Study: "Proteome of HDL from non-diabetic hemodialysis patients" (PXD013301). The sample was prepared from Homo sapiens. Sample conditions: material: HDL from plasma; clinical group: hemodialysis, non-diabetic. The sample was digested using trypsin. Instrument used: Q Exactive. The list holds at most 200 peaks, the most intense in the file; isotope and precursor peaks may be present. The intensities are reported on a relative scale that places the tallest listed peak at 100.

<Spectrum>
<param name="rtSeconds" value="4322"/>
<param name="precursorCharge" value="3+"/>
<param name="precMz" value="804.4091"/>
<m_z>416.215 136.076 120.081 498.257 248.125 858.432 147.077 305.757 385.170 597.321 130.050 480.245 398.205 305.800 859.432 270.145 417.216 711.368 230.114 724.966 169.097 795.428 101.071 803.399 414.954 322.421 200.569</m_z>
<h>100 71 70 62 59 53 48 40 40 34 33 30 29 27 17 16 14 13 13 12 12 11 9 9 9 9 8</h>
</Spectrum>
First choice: (+26.02)-AGTELVNFLSYFVELGTQPATQ (uncertain)
Observed mass: 2410.205 Da
Labelled peaks:
y1+ 147.077
y2+ 248.125
y4+ 416.215
b4+ 385.170
b5+ 498.257
b6+ 597.321
b7+ 711.368
b8+ 858.432
y1-NH3+ 130.050
y2-H2O+ 230.114
y4-H2O+ 398.205
b5-H2O+ 480.245
int(PA) 169.097
int(PAT) 270.145
immonium Q 101.071
immonium F 120.081
immonium Y 136.076
y4+ isotope 417.216
b8+ isotope 859.432